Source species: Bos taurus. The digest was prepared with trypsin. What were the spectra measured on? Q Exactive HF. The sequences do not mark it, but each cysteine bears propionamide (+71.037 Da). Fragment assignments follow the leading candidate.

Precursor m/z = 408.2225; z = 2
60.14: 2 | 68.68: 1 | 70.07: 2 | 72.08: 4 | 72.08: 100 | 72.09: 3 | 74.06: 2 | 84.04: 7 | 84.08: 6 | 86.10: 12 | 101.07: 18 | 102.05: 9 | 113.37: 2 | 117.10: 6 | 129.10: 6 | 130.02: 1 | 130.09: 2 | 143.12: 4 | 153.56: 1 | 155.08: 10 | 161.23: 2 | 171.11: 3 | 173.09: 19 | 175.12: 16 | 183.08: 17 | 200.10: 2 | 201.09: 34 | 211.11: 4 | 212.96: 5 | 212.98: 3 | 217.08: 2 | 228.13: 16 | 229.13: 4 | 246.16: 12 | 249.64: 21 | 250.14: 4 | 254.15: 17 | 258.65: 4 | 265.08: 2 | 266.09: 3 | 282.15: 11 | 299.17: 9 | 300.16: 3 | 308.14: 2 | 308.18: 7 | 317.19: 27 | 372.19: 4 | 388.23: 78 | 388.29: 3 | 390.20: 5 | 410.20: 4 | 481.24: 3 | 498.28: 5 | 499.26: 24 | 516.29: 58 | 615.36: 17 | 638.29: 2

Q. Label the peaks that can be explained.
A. 175.12 is y1 +R, 246.16 is y2 +A, 317.19 is y3 +A, 388.23 is y4 +A, 516.29 is y5 +Q, 258.65 is y5^2+, 615.36 is y6 +V, 308.18 is y6^2+, 201.09 is b2 +EA, 229.13 is y2-17, 499.26 is y5-17, 183.08 is b2-18, 282.15 is b3-18, 410.20 is b4-18, 481.24 is b5-18, 102.05 is a1, 173.09 is a2, 143.12 is AV-28 internal, 171.11 is AV internal, 200.10 is QA internal, 228.13 is VQ internal, 299.17 is AVQ internal, 72.08 is immonium V, 84.04 is immonium E-18, 101.07 is immonium Q

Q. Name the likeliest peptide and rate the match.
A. EAVQAAAR
Confidence: 0.99
Runners-up: none

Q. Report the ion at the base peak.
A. The peak at m/z 72.08 is assigned to immonium V, which represents the immonium ion of valine.